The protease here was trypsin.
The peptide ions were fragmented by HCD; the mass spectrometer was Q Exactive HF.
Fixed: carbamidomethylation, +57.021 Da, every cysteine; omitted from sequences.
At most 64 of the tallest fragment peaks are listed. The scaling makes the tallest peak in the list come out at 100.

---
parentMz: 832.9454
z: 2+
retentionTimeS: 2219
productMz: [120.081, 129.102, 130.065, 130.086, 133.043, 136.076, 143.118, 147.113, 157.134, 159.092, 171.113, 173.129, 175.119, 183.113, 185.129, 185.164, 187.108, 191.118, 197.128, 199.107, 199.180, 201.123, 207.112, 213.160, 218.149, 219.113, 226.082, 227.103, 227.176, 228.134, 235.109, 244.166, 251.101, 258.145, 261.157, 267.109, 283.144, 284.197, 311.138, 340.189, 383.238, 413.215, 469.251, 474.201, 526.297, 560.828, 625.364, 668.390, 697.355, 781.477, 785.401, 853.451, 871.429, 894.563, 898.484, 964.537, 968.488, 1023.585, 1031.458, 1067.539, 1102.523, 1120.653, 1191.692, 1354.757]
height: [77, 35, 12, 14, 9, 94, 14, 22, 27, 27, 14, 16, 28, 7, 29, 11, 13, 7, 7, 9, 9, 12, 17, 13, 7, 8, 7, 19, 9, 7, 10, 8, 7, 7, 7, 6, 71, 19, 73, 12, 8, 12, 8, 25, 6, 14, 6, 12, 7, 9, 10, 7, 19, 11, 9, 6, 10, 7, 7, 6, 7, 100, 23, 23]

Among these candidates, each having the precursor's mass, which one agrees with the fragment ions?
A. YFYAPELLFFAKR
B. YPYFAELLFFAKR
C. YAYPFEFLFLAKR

YFYAPELLFFAKR (A).

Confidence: near certain, 99%
Explained peaks: 120.081: immonium F, 136.076: immonium Y, 175.119: y1+, 191.118: internal FA-CO, 199.107: internal PE-CO, 199.180: internal LL-CO, 207.112: internal YA-CO, 219.113: internal FA, 227.103: internal PE, 227.176: internal LL, 235.109: internal YA, 283.144: a2+, 311.138: b2+, 340.189: internal PEL, 474.201: b3+, 560.828: y9++, 668.390: y5+, 781.477: y6+, 894.563: y7+, 1023.585: y8+, 1120.653: y9+, 1191.692: y10+, 1354.757: y11+